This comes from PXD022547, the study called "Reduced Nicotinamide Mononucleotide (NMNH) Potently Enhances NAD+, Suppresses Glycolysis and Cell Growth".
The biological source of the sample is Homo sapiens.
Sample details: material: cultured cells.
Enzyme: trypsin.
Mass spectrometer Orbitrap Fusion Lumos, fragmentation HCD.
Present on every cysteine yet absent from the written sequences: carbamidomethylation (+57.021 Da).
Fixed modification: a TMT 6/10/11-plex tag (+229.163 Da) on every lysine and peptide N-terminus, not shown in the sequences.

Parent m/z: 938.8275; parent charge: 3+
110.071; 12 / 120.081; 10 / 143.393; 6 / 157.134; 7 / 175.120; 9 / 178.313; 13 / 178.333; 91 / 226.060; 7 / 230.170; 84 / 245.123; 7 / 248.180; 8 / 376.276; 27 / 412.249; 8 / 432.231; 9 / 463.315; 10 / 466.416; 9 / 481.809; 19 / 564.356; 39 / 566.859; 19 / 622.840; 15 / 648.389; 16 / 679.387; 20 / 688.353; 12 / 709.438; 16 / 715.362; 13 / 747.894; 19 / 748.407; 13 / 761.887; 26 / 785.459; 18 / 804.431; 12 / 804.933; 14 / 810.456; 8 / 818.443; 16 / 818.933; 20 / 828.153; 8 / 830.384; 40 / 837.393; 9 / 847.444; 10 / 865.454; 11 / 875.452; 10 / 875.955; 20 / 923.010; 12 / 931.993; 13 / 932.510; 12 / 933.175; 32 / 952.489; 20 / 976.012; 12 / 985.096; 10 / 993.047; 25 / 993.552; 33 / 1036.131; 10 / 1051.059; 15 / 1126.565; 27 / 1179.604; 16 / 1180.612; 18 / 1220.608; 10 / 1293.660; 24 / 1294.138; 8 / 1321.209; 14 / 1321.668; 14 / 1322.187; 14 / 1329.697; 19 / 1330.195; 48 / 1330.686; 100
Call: NQQDDGKMFIGGLSWDTSK - very strong, 99%
Theoretical neutral mass: 2813.4627 Da
Precursor mass error: -0.7 ppm
Cleavages seen: 13 of 18
Protein match: Heterogeneous nuclear ribonucleoprotein D-like (HNRNPDL, O14979)
Protein positions: 143-161
Species: Homo sapiens
Neutral mass: 2813.461 Da
Ions assigned:
mz,ion
376.276,y1
463.315,y2
564.356,y3
679.387,y4
865.454,y5
952.489,y6
1179.604,y9
993.047,y14^2
715.362,b4
830.384,b5
622.840,b7^2
688.353,b8^2
761.887,b9^2
818.443,b10^2
875.452,b12^2
931.993,b13^2
847.444,y5-H2O
120.081,immonium F
230.170,intact tag
875.955,b12^2+i
993.552,y14^2+i
1180.612,y9+i